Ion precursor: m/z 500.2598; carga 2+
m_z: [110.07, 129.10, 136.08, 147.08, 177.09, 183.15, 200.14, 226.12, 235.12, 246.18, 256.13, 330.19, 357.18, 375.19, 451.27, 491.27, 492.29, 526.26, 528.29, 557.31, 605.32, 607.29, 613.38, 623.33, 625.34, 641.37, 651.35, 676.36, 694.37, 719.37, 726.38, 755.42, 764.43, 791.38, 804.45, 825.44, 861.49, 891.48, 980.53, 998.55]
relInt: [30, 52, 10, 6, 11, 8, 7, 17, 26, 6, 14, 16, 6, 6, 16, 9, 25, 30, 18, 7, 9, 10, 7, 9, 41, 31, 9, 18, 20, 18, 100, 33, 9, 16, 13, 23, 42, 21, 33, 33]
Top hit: SSVTVTRSY (confidence 99%)
Modifications: none; Calculated monoisotopic mass: 998.5033 Da; Error: +1.8 ppm; Matched intensity: 29%; Cleavages seen: 4 of 8; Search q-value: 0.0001; From protein: Prelamin-A/C (LMNA, P02545); Residues: 618-626; Precursor neutral mass: 998.505 Da; Order not fixed by the main ion series: T6-Y9
Fragment ions: 136.08 [Imm-Y], 147.08 [a2], 256.13 [b3-H2O], 357.18 [b4-H2O], 375.19 [b4], 526.26 [y4], 625.34 [y5], 726.38 [y6], 825.44 [y7]
Likely interfering peptide: HPLFQAKSA (2+), giving 177.09 [y2], 235.12 [b2], 623.33 [b5], 651.35 [y6], 694.37 [b6], 764.43 [y7], 861.49 [y8]

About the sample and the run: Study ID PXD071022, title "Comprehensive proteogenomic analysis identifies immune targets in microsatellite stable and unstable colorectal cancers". Species sampled: Homo sapiens. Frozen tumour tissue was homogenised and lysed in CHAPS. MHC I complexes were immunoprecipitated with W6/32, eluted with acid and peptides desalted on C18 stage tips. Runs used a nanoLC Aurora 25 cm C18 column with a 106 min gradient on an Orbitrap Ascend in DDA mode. The sample: material: primary tumor tissue (colon); clinical group: colorectal adenocarcinoma; extract: HLA class I peptides (W6/32 immunoprecipitation). No protease step here; the peptides were measured undigested. The instrument used was Orbitrap Ascend.